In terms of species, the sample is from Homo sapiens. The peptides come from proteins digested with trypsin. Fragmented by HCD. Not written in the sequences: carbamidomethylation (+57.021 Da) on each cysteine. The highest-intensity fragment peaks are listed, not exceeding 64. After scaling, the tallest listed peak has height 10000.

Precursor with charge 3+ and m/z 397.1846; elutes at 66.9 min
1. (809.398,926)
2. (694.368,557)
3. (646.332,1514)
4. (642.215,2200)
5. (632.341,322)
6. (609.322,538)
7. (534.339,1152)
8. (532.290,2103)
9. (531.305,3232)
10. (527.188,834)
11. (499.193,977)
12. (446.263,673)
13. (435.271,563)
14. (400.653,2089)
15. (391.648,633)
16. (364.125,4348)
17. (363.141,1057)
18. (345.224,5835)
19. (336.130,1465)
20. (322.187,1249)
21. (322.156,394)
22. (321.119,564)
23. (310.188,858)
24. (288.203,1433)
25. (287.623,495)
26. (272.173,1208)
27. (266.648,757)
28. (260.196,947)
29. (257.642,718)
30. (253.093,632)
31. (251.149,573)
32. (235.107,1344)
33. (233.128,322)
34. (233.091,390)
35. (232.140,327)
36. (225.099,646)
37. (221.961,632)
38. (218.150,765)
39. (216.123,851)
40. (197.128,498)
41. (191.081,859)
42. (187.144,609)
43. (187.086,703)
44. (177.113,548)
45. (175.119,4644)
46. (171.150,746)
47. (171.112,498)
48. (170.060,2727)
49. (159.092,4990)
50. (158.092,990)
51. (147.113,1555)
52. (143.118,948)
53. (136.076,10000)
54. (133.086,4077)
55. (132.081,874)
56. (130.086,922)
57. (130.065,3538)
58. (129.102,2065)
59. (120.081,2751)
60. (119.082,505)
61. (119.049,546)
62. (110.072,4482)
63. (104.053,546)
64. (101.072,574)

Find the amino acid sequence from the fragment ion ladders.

Taking the precursor at m/z 397.1846 with its charge of 3+, we get a neutral mass of 1188.532 Da.

y series, reading in from the C-terminus, initial value water plus a proton (19.018):
y1 175.119: +156.101 = R
y2 288.203: +113.084 = L/I
y3 345.224: +57.021 = G
y4 531.305: +186.081 = W
y5 646.332: +115.027 = D
y6 809.398: +163.066 = Y
Remaining mass between the last y ion and MH+: 380.14 = residues not identified by this step

Result: [380.14]YDWGLR, incomplete where a mass is shown. L = Leu or Ile.

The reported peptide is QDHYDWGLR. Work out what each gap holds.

Gap 380.14 -> QDH (380.144)
Total: 1188.531 Da calculated, 1188.532 Da from the precursor.

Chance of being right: 99%
What each peak is: a1 101.07 | Imm-H 110.07 | Imm-Y 136.08 | int(GL-CO) 143.12 | y1-NH3 158.09 | Imm-W 159.09 | int(GL) 171.11 | y1 175.12 | b3^2 191.08 | int(DH-CO) 225.10 | int(DH) 253.09 | y4-NH3^2 257.64 | y2 288.20 | b5-H2O^2 321.12 | y3 345.22 | b3-H2O 363.14 | b3-NH3 364.13 | b4-NH3 527.19 | y4 531.31 | b5-NH3 642.22 | y5 646.33 | y6 809.40